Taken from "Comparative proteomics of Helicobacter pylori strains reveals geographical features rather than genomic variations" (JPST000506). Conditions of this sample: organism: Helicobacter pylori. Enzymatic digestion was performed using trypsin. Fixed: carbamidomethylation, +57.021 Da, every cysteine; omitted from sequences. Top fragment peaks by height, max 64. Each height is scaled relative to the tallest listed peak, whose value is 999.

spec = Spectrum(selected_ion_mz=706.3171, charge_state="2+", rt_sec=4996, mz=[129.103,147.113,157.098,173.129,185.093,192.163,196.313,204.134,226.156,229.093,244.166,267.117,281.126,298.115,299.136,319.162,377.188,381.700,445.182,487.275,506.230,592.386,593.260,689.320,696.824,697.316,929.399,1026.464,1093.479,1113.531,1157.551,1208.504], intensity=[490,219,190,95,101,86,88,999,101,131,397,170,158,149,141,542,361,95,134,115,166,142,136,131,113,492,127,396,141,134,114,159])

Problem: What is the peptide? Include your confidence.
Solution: SPNSPHCAIEN[+0.9840]GK
How sure: 99%

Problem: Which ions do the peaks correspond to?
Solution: 129.103 is y1-H2O; 147.113 is y1; 157.098 is a2; 185.093 is b2; 204.134 is y2; 281.126 is b3-H2O; 299.136 is b3; 319.162 is y3; 697.316 is p-H2O^2+; 1026.464 is y9; 1093.479 is b10; 1208.504 is b11